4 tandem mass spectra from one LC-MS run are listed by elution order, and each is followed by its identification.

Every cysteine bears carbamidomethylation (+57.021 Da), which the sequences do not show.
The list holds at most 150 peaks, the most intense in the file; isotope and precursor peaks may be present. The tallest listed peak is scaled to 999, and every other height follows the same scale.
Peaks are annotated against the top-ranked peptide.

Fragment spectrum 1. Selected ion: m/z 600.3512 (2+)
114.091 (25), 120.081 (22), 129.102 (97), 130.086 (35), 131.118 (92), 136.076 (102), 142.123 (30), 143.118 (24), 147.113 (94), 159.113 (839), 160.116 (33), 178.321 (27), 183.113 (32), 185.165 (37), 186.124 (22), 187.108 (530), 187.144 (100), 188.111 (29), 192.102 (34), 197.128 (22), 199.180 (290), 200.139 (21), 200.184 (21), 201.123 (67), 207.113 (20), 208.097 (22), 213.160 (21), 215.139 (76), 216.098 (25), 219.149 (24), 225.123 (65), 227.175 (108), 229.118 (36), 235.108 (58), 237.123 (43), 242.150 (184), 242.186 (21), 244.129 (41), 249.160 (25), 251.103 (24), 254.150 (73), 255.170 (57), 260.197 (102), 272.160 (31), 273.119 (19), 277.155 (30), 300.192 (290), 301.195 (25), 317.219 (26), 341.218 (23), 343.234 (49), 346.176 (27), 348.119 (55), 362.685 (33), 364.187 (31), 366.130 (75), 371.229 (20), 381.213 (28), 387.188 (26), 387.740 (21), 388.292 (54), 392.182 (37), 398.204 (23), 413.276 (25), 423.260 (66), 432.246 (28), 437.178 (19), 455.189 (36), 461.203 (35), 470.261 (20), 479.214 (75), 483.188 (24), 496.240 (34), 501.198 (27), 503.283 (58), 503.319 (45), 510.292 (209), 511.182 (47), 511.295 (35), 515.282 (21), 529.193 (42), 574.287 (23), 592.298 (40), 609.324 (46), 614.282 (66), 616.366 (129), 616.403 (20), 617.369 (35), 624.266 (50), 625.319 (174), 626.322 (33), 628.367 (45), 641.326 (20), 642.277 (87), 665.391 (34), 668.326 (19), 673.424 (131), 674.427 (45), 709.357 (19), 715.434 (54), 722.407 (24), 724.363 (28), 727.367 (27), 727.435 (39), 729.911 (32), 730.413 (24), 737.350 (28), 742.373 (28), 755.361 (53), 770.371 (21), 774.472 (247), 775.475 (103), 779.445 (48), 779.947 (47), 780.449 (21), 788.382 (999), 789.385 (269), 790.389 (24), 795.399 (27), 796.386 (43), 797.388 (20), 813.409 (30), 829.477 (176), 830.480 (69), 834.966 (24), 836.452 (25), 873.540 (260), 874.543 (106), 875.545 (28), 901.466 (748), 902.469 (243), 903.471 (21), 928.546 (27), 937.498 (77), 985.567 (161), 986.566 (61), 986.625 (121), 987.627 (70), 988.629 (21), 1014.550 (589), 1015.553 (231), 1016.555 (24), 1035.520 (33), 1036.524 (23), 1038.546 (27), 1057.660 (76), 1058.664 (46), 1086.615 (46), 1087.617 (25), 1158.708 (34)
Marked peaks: 129.102 (y1-H2O); 130.086 (y1-NH3); 147.113 (y1); 187.144 (a2); 197.128 (b2-H2O); 215.139 (b2); 254.150 (b3-H2O); 272.160 (b3); 300.192 (y3-NH3); 301.195 (y3-NH3 iso1); 317.219 (y3); 343.234 (a4); 371.229 (b4); 432.246 (y4); 503.283 (y5); 616.366 (y6); 617.369 (y6 iso1); 715.434 (y7); 829.477 (y8); 830.480 (y8 iso1); 928.546 (y9); 937.498 (b10-NH3); 985.567 (y10); 986.566 (y10 iso1); 1086.615 (y11); 1087.617 (y11 iso1)
Best hit: LTGVNVLADAVK, probability 0.90
Precursor mass error: -3.6 ppm

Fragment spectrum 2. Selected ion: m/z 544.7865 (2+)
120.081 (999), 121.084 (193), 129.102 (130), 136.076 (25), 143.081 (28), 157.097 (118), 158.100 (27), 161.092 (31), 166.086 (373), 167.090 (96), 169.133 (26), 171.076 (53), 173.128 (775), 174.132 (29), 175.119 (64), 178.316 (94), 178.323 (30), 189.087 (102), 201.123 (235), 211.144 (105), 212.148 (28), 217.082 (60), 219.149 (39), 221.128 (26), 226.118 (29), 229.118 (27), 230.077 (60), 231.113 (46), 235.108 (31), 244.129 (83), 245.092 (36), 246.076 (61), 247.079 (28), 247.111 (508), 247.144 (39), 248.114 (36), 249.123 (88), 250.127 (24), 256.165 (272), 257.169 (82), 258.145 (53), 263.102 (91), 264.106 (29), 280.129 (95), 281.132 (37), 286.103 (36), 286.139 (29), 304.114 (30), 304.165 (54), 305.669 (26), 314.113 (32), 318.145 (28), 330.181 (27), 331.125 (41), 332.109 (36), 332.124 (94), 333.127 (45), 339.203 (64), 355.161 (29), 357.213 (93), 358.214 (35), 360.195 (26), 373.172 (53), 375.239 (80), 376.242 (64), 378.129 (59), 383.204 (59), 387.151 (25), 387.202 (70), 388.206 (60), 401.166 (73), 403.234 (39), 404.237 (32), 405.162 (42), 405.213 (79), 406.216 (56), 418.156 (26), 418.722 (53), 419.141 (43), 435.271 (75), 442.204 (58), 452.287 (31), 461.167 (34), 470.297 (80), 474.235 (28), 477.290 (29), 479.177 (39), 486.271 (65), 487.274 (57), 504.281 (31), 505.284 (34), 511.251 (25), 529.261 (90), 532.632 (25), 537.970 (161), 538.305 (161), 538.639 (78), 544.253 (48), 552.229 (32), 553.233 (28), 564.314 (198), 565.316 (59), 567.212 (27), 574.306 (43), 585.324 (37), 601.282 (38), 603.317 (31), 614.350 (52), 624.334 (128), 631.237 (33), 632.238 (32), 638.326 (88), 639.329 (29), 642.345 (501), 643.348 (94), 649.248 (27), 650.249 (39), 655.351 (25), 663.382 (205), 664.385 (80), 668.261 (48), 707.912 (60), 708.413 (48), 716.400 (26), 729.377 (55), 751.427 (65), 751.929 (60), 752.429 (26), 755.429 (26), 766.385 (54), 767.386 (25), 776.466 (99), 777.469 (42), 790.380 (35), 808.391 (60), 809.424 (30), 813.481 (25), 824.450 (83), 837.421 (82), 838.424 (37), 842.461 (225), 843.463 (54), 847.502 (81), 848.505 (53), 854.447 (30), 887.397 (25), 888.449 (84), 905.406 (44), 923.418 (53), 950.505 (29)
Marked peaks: 173.128 (a2); 174.132 (a2 iso1); 201.123 (b2); 247.111 (y2); 248.114 (y2 iso1); 258.145 (b3); 286.139 (int. LGD); 355.161 (b4-H2O); 357.213 (int. LDK); 358.214 (int. LDK iso1); 360.195 (y3); 373.172 (b4); 401.166 (int. GDLD); 470.297 (int. LDKL); 601.282 (b6); 603.317 (y5); 716.400 (y6); 729.377 (b7); 824.450 (b8-H2O); 842.461 (b8); 843.463 (b8 iso1); 888.449 (y8)
Best hit: SLGDLDKLPM, probability 0.99
Precursor mass error: +0.1 ppm

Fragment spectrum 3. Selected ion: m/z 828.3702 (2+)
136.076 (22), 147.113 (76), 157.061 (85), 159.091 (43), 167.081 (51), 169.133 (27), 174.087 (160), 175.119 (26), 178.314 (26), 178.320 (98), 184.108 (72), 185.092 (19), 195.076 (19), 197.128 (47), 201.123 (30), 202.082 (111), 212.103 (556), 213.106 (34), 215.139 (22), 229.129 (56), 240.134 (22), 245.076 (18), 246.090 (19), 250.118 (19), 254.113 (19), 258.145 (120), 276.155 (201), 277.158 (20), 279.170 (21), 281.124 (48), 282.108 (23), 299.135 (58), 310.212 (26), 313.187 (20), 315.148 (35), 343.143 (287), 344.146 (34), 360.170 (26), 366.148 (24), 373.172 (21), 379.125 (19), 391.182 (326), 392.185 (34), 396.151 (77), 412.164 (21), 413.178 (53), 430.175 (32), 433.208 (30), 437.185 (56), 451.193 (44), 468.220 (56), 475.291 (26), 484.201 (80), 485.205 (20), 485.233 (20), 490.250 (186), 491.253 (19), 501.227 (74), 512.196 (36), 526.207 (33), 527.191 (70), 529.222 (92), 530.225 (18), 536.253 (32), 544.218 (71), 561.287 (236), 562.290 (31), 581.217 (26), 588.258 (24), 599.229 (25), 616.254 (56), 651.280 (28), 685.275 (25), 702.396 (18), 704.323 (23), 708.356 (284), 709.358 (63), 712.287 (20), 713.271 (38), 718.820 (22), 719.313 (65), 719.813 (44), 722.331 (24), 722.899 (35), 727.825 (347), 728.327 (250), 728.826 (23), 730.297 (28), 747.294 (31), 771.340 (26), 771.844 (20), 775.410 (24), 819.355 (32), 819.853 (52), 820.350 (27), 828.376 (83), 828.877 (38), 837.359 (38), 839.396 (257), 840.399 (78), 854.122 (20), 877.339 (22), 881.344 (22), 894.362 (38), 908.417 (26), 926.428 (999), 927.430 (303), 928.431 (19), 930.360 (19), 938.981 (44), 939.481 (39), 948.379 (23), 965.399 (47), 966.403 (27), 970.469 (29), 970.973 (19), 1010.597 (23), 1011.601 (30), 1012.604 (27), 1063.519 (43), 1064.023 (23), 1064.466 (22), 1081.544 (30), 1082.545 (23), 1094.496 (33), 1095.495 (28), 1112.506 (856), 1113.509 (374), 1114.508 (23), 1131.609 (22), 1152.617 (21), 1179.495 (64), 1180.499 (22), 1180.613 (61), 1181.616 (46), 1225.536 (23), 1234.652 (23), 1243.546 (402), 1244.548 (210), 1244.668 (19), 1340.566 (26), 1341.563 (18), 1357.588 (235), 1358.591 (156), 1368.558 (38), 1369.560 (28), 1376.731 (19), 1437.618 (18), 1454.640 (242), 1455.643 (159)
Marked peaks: 147.113 (y1); 159.091 (imm. W); 167.081 (int. SP-H2O); 174.087 (a2); 184.108 (int. PN-CO); 185.092 (int. SP); 202.082 (b2); 212.103 (int. PN); 213.106 (int. PN iso1); 245.076 (int. DE); 246.090 (int. NM); 258.145 (y2-H2O); 276.155 (y2); 277.158 (y2 iso1); 281.124 (b3-H2O); 282.108 (b3-NH3); 299.135 (b3); 343.143 (int. PNM); 344.146 (int. VDE); 366.148 (int. SMF); 373.172 (y3-H2O); 391.182 (y3); 392.185 (y3 iso1); 396.151 (b4-NH3); 413.178 (b4); 430.175 (int. SPNM); 433.208 (int. FAVD); 437.185 (int. SMFA); 490.250 (y4); 491.253 (y4 iso1); 526.207 (b5-H2O); 527.191 (b5-NH3); 529.222 (int. PNMW); 530.225 (int. PNMW iso1); 544.218 (b5); 561.287 (y5); 562.290 (y5 iso1); 616.254 (int. PNMWS); 708.356 (y6); 709.358 (y6 iso1); 712.287 (b6-H2O); 713.271 (b6-NH3); 718.820 (y12-H2O(2+)); 719.313 (y12-NH3(2+)); 719.813 (y12-NH3(2+) iso1); 727.825 (y12(2+)); 728.327 (y12(2+) iso1); 728.826 (y12(2+) iso2); 730.297 (b6); 747.294 (int. PNMWSM); 771.340 (y13(2+)); 771.844 (y13(2+) iso1); 819.355 (prec-H2O(2+)); 819.853 (prec-NH3(2+)); 820.350 (prec-NH3(2+) iso1); 839.396 (y7); 840.399 (y7 iso1); 908.417 (y8-H2O); 926.428 (y8); 927.430 (y8 iso1); 928.431 (y8 iso2); 930.360 (b8-H2O); 1094.496 (y9-H2O); 1095.495 (y9-H2O iso1); 1112.506 (y9); 1113.509 (y9 iso1); 1114.508 (y9 iso2); 1225.536 (y10-H2O); 1243.546 (y10); 1244.548 (y10 iso1); 1340.566 (y11-NH3); 1341.563 (y11-NH3 iso1); 1357.588 (y11); 1358.591 (y11 iso1); 1437.618 (y12-NH3); 1454.640 (y12); 1455.643 (y12 iso1)
Best hit: NSPNMWSMFAVDEK, probability 0.90
Precursor mass error: +8.4 ppm

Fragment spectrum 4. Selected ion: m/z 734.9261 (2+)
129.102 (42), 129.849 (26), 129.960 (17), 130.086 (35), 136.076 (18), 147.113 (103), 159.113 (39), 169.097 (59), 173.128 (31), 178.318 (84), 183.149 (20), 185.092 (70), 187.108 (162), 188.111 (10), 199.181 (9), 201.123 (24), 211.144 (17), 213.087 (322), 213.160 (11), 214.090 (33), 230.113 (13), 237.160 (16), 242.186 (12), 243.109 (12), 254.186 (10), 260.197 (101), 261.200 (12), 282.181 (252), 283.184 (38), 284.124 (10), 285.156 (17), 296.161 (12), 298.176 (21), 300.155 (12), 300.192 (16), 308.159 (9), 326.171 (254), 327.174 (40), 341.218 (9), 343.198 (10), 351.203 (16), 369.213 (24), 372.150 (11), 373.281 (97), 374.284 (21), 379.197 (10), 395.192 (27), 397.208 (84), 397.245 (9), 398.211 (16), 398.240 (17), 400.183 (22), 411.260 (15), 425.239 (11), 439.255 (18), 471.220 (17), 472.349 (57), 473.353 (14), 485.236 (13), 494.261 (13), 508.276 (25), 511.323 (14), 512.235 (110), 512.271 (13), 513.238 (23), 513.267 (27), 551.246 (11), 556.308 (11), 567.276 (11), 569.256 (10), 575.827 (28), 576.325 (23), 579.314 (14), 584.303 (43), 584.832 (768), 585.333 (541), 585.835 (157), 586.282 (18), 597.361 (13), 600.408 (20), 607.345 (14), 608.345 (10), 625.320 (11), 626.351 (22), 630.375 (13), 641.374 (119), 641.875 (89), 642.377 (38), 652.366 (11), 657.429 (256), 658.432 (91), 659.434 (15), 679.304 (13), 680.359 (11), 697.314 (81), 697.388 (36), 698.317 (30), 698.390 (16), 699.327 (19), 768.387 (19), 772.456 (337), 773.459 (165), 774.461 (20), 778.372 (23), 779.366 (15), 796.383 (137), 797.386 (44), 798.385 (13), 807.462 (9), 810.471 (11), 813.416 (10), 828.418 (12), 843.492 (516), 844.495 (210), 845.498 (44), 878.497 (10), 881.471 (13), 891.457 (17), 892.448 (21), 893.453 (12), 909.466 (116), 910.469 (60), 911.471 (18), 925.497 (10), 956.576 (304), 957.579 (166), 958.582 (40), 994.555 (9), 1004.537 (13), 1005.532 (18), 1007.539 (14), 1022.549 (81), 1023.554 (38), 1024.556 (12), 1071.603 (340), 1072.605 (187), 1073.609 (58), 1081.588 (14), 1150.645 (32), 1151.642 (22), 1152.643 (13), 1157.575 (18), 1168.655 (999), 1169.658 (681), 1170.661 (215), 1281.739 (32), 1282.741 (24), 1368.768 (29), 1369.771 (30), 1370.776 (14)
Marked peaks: 129.102 (y1-H2O); 130.086 (y1-NH3); 147.113 (y1); 159.113 (a2); 169.097 (b2-H2O); 173.128 (int. SL-CO); 183.149 (int. LP-CO); 185.092 (int. PD-CO); 187.108 (b2); 188.111 (b2 iso1); 201.123 (int. SL); 211.144 (int. LP); 213.087 (int. PD); 213.160 (int. VL); 214.090 (int. PD iso1); 242.186 (y2-H2O); 260.197 (y2); 261.200 (y2 iso1); 282.181 (b3-H2O); 283.184 (b3-H2O iso1); 285.156 (int. GQV); 298.176 (int. SLP); 300.155 (int. DLA); 300.192 (b3); 326.171 (int. LPD); 327.174 (int. LPD iso1); 341.218 (int. QVL); 372.150 (int. ADGQ); 373.281 (y3); 374.284 (y3 iso1); 397.208 (int. PDLA); 397.245 (b4); 398.211 (int. PDLA iso1); 398.240 (int. GQVL); 400.183 (int. DGQV); 439.255 (int. LPDL); 472.349 (y4); 473.353 (y4 iso1); 494.261 (b5-H2O); 512.235 (int. PDLAD); 512.271 (b5); 513.238 (int. PDLAD iso1); 569.256 (int. PDLADG); 575.827 (y11-H2O(2+)); 576.325 (y11-H2O(2+) iso1); 584.832 (y11(2+)); 585.333 (y11(2+) iso1); 585.835 (y11(2+) iso2); 600.408 (y5); 607.345 (b6-H2O); 608.345 (b6-H2O iso1); 641.374 (y12(2+)); 641.875 (y12(2+) iso1); 642.377 (y12(2+) iso2); 657.429 (y6); 658.432 (y6 iso1); 659.434 (y6 iso2); 772.456 (y7); 773.459 (y7 iso1); 774.461 (y7 iso2); 843.492 (y8); 844.495 (y8 iso1); 845.498 (y8 iso2); 956.576 (y9); 957.579 (y9 iso1); 958.582 (y9 iso2); 1071.603 (y10); 1072.605 (y10 iso1); 1073.609 (y10 iso2); 1150.645 (y11-H2O); 1151.642 (y11-H2O iso1); 1152.643 (y11-H2O iso2); 1168.655 (y11); 1169.658 (y11 iso1); 1170.661 (y11 iso2); 1281.739 (y12); 1282.741 (y12 iso1); 1368.768 (y13); 1369.771 (y13 iso1); 1370.776 (y13 iso2)
Best hit: VSLPDLADGQVLLK with an M+1 precursor, probability 0.99

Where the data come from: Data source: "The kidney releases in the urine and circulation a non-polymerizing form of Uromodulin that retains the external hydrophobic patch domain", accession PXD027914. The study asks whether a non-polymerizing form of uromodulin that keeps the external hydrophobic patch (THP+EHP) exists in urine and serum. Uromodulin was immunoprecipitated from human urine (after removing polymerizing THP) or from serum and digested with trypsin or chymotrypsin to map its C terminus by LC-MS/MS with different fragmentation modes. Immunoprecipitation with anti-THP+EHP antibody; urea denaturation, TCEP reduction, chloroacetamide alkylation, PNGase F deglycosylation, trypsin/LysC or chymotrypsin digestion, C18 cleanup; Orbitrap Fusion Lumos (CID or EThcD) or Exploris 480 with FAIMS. Conditions of this sample: organism: Homo sapiens; method: Orbitrap Fusion Lumos, trypsin digest, EThcD. Peptides were produced with trypsin as the protease. The peptide ions were fragmented by HCD.